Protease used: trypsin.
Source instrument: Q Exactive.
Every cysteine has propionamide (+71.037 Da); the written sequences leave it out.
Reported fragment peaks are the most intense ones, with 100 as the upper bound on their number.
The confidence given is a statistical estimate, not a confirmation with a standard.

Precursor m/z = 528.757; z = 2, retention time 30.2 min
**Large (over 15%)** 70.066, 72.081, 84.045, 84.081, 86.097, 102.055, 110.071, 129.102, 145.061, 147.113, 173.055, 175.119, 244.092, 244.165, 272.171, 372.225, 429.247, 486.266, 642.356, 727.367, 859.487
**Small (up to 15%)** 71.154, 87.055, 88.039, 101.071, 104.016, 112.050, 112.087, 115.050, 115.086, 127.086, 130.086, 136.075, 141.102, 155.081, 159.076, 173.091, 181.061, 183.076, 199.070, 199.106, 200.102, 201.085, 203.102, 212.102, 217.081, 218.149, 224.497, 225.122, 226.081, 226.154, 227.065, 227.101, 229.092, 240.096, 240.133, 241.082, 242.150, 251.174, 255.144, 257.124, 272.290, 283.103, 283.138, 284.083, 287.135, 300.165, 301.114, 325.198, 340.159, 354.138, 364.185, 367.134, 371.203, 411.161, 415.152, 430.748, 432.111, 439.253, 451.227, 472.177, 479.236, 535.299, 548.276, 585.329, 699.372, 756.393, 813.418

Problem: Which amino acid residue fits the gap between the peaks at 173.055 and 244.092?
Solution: Delta = 71.037; match: alanine (A) (residue mass 71.037).

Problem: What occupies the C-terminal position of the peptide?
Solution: K, that is, lysine.

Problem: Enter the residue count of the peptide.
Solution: The peptide is 13 residues long.

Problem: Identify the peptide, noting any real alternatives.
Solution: (carb)-EAGGGGVGGPGAK
Probability: 90%

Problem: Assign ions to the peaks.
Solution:
imm. P	70.066
imm. V	72.081
imm. E-18	84.045
imm. K-17	84.081
internal GG-28	87.055
imm. E	102.055
internal GG	115.050
internal GP-28	127.086
y1-18	129.102
y1-17	130.086
a1	145.061
y1	147.113
internal GP	155.081
b1	173.055
internal GGP	212.102
y2	218.149
b2-18	226.081
internal GGGG	229.092
b2	244.092
b3-18	283.103
internal GPGA	283.138
b3	301.114
y4	372.225
b5	415.152
y5	429.247
b6	472.177
y6	486.266
y7	585.329
y8	642.356
y9	699.372
y10	756.393
y11	813.418

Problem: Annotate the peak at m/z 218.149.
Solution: Ion y2 is the peak at m/z 218.149: the last 2 residues (AK), charge 1+.

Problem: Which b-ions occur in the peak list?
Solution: b1, b2, b3, b5 and b6.

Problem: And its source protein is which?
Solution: SERPINE1 mRNA-binding protein 1 (SERBP1, Q8NC51), residues 40 to 52.